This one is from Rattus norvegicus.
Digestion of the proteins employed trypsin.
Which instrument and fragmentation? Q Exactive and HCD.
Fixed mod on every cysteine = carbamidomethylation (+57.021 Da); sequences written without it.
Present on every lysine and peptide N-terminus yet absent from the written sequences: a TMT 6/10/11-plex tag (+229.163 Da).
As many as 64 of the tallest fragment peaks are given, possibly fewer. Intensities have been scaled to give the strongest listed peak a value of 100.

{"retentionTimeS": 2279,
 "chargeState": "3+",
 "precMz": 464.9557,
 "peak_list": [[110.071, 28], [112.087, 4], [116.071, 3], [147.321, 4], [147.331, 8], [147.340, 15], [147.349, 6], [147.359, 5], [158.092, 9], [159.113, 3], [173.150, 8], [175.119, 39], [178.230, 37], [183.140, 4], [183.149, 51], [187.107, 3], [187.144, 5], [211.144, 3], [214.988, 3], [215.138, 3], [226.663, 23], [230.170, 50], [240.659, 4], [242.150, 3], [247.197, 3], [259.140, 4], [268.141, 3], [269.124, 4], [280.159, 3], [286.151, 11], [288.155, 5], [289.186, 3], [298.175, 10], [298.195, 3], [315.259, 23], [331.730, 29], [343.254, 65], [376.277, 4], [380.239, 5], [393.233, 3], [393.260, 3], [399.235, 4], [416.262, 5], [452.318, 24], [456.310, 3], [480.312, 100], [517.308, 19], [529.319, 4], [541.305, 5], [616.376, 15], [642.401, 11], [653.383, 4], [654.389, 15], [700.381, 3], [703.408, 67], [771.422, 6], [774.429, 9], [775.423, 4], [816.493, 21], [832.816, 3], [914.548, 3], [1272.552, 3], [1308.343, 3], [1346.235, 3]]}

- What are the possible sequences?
  LHPISVTLQR (confident, 99%)

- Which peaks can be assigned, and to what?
  110.071 [imm. H], 112.087 [imm. R-NH3], 158.092 [y1-NH3], 159.113 [SV-CO internal], 175.119 [y1], 183.149 [PI-CO internal], 187.107 [SV internal], 187.144 [TL-CO internal], 211.144 [PI internal], 215.138 [TL internal], 230.170 [cleaved tag], 240.659 [b2^2], 242.150 [LQ internal], 286.151 [y2-NH3], 288.155 [SVT internal], 289.186 [b3^2], 298.175 [PIS internal], 315.259 [a1], 343.254 [b1], 380.239 [b5-H2O^2], 399.235 [y3-NH3], 416.262 [y3], 452.318 [a2], 480.312 [b2], 517.308 [y4], 616.376 [y5], 703.408 [y6], 816.493 [y7]

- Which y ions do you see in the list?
  y1, y3, y4, y5, y6 and y7.

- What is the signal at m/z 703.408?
  The ion y6 accounts for m/z 703.408: the last 6 residues (SVTLQR), charge 1+.

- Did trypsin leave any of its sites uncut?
  None present.